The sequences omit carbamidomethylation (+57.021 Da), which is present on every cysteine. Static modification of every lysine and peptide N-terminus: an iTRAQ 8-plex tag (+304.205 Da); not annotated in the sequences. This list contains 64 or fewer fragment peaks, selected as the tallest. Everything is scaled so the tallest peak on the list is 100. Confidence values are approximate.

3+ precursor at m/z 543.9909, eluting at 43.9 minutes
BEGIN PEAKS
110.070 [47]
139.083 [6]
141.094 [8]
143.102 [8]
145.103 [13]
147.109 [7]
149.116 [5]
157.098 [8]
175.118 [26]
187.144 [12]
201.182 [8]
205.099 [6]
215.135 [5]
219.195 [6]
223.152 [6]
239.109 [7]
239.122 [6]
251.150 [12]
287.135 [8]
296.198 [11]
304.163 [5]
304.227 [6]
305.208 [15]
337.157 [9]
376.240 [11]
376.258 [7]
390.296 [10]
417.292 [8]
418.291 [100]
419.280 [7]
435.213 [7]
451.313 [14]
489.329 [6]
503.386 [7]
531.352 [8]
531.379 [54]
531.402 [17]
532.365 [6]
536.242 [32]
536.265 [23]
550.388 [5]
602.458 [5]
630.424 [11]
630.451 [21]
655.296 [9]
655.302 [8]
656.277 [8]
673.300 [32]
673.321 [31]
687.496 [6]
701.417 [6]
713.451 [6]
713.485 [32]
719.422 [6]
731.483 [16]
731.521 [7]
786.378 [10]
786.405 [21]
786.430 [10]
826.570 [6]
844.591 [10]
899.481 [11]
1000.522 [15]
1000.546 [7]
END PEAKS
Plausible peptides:
  ILVTLLHTMER, 0.99
PTMs: only the fixed ones | Elemental formula: C66[13C]7H128N19[15N]O19S | Theoretical neutral mass: 1628.9591 Da | Precursor error: -5.0 ppm | Intensity explained: 58% | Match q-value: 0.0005 | From protein: Acetyl-CoA acetyltransferase 2 (HMGCLL1, A0ABI7Z4M2) | Residues: 481-491 | Observed mass: 1628.951 Da | Order not fixed by the main ion series: T8-M9
Assignments:
| m/z | ion |
|---|---|
| 175.118 | y1 |
| 304.163 | y2 |
| 536.242 | y4 |
| 673.300 | y5 |
| 337.157 | y5^2+ |
| 786.405 | y6 |
| 899.481 | y7 |
| 1000.522 | y8 |
| 418.291 | b1 |
| 531.379 | b2 |
| 630.451 | b3 |
| 731.483 | b4 |
| 844.591 | b5 |
| 287.135 | y2-NH3 |
| 655.296 | y5-H2O |
| 656.277 | y5-NH3 |
| 713.485 | b4-H2O |
| 826.570 | b5-H2O |
| 719.422 | b10-H2O^2+ |
| 390.296 | a1 |
| 503.386 | a2 |
| 602.458 | a3 |
| 251.150 | int LH |
| 110.070 | immonium H |

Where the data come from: Sample organism: Felis catus. Tissue lysed in urea/thiourea, trypsin digestion, 8-plex iTRAQ labelling, SCX into 20 fractions, nanoLC on C18, TripleTOF 5600 data-dependent acquisition. Conditions of this sample: time: 7 days post-infection. The digesting enzyme was trypsin. Acquisition instrument: TripleTOF 5600.